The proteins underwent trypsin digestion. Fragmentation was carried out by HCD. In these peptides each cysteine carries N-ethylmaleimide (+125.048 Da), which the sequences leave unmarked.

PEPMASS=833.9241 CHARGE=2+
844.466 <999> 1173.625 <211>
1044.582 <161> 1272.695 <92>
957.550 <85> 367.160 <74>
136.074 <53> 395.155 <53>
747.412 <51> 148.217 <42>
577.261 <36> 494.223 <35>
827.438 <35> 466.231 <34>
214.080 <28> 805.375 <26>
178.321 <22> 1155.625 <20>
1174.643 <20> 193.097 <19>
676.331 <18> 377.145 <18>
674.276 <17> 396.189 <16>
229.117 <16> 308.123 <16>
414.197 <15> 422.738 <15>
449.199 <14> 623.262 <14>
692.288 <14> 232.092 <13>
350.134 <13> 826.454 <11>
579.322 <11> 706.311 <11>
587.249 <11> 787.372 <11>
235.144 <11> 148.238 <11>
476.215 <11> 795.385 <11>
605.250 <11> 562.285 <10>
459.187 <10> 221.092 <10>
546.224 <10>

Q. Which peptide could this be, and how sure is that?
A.
- SSGYVESLPPAIQYR [almost certain, 99%]

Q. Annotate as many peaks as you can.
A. 136.074 is imm(Y), 193.097 is int. GY-CO, 214.080 is b3-H2O, 221.092 is int. GY, 229.117 is int. VE, 232.092 is b3, 308.123 is int. SGY, 367.160 is a4, 377.145 is b4-H2O, 395.155 is b4, 422.738 is y7^2+, 449.199 is int. GYVE, 466.231 is a5, 476.215 is b5-H2O, 494.223 is b5, 579.322 is y4, 605.250 is b6-H2O, 623.262 is b6, 692.288 is b7-H2O, 747.412 is y6, 805.375 is b8-H2O, 827.438 is y7-NH3, 844.466 is y7, 957.550 is y8, 1044.582 is y9, 1155.625 is y10-H2O, 1173.625 is y10, 1272.695 is y11

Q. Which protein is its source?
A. Nucleosome assembly protein 1-like 1 (Rt10032_c04g1744, A0A511KBG7, Rhodotorula toruloides), residues 87 to 101 (not unique: other genes encoding it, 3).

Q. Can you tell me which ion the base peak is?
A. The peak at m/z 844.466 is assigned to y7, which represents the last 7 residues (PPAIQYR), charge 1+.

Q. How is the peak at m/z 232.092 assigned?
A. You are looking at b3 at m/z 232.092, which corresponds to the first 3 residues (SSG), charge 1+.

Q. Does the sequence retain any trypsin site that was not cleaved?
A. No, none.